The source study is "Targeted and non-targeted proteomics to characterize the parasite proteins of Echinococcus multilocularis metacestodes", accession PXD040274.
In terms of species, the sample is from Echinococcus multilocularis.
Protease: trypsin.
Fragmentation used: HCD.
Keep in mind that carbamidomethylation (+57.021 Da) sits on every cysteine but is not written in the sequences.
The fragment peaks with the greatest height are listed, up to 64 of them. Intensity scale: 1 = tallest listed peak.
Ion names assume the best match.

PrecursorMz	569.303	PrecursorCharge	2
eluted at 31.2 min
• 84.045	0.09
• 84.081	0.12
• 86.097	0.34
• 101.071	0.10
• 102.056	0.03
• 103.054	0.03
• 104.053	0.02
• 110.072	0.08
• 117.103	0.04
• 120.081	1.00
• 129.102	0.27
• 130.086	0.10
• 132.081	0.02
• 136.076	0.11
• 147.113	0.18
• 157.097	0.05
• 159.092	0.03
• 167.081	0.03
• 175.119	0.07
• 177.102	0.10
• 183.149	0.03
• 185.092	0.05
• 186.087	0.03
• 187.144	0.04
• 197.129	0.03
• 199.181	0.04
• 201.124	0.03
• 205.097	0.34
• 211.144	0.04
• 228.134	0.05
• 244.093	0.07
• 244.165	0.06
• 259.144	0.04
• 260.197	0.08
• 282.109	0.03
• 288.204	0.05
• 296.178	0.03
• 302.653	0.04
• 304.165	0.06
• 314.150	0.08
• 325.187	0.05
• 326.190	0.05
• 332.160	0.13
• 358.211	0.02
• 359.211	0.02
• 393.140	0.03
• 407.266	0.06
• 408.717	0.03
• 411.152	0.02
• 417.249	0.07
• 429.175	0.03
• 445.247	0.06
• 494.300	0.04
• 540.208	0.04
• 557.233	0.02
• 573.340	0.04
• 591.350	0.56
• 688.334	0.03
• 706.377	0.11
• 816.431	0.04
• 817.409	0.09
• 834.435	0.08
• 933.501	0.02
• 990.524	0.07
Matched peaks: y1 = 147.113, y2 = 260.197, y3 = 407.266, y4 = 494.300, y5 = 591.350, y5 2+ = 296.178, y6 = 706.377, y7 = 834.435, y8 = 933.501, y9 = 990.524, b2 = 205.097, b3 = 304.165, y1-H2O = 129.102, y1-NH3 = 130.086, y5-H2O = 573.340, y7-H2O = 816.431, y7-NH3 = 817.409, y7-H2O 2+ = 408.717, a2 = 177.102, internal GV = 157.097, internal PS-H2O = 167.081, internal PS = 185.092, internal VQ = 228.134, internal QD = 244.093, internal PSF-H2O = 314.150, internal PSF = 332.160, internal PSFI = 445.247, imm. Q-NH3 = 84.045, imm. K-NH3 = 84.081, imm. L/I = 86.097, imm. Q = 101.071, imm. F = 120.081
Interpretation: FGVQDPSFIK
Confidence: very strong
Mods: none | Molecular formula: C54H80N12O15 | Backbone bonds with an ion: 9 of 9 | Protein match: Ndr (EmuJ_001065500, A0A068YLB9) | Protein positions: 178-187 | Protein's organism: Echinococcus multilocularis | Order not fixed by the main ion series: none